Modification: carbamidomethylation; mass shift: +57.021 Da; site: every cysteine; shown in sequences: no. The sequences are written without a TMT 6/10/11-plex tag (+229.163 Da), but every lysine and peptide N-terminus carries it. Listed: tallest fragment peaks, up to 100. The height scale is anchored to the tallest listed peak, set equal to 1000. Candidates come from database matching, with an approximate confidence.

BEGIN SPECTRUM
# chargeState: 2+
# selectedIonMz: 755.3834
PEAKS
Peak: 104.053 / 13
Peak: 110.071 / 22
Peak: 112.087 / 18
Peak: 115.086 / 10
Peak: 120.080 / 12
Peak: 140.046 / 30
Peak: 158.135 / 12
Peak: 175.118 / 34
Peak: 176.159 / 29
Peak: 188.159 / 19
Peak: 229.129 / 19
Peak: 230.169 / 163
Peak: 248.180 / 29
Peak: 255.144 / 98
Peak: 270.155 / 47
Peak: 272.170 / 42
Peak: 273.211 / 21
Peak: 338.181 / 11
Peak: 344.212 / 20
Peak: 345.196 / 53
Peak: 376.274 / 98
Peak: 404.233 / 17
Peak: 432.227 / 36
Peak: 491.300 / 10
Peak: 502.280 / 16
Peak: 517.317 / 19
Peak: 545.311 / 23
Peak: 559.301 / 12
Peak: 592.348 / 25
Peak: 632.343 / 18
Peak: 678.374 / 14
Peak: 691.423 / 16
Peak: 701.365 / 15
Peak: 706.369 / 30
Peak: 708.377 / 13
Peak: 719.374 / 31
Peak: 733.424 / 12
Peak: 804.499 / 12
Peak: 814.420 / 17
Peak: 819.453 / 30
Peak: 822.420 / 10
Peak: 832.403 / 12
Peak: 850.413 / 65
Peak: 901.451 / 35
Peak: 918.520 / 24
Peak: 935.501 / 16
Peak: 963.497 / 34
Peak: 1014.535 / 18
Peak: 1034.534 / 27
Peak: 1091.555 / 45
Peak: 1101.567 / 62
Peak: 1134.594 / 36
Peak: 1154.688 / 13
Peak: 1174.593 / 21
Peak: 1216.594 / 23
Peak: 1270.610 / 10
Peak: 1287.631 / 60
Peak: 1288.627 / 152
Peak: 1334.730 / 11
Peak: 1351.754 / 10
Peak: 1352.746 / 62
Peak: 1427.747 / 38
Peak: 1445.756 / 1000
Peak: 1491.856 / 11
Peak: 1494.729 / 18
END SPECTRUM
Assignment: DSLSSMIAGM(ox)PR - 99%
Molecular formula: C59[13C]4H109N16[15N]O21S2
Calculated mass: 1508.7530 Da
Precursor mass error: -0.5 ppm
Bond coverage: 11 of 11
Species: Nematostella vectensis
Observed mass: 1508.752 Da
Residues the ladder does not order: none
Matched peaks:
175.118: y1 +R
272.170: y2 +P
345.196: b1 +D
432.227: b2 +S
545.311: b3 +L
632.343: b4 +S
719.374: b5 +S
850.413: b6 +M
963.497: b7 +I
1034.534: b8 +A
1091.555: b9 +G
255.144: y2-NH3
814.420: y8-CH4SO
901.451: y9-CH4SO
1014.535: y10-CH4SO
1101.567: y11-CH4SO
701.365: b5-H2O
832.403: b6-H2O
1174.593: b10-CH4SO
404.233: a2
517.317: a3
822.420: a6
935.501: a7
104.053: M immonium
112.087: R-NH3 immonium
230.169: intact tag

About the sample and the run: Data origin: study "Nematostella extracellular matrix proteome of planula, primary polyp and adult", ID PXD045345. The sample under study is from Nematostella vectensis. Sample details: material: decellularized mesoglea (extracellular matrix). Protein digestion was performed with trypsin. Mass spectrometer: Q Exactive.